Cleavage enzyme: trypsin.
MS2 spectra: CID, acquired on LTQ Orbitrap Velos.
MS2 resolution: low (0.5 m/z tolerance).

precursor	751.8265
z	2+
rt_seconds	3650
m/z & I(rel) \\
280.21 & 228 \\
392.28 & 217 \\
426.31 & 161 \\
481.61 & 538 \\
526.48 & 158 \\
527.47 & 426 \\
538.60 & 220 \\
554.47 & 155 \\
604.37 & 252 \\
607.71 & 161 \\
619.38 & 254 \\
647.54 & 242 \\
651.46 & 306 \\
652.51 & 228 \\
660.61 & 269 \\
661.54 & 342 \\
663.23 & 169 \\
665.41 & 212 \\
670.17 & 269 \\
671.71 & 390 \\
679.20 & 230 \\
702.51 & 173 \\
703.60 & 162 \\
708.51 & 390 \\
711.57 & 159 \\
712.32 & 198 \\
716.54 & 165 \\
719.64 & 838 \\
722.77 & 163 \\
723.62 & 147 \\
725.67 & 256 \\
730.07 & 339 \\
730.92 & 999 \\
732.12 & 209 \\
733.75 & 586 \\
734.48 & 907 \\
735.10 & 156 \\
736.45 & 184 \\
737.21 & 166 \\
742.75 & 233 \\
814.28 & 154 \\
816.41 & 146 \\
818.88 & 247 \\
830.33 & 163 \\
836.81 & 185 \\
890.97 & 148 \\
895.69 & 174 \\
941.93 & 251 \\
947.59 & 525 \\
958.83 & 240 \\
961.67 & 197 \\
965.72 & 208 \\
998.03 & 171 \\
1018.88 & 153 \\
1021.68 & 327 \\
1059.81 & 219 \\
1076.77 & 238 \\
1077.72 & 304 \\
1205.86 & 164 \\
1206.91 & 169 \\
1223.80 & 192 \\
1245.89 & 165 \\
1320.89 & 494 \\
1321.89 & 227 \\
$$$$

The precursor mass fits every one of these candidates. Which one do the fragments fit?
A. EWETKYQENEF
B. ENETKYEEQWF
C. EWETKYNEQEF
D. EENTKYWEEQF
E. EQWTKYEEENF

The answer is E.

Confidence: confident
Peak labels: 742.75 = precursor-H2O^2, 280.21 = y2, 830.33 = y6, 426.31 = b3-H2O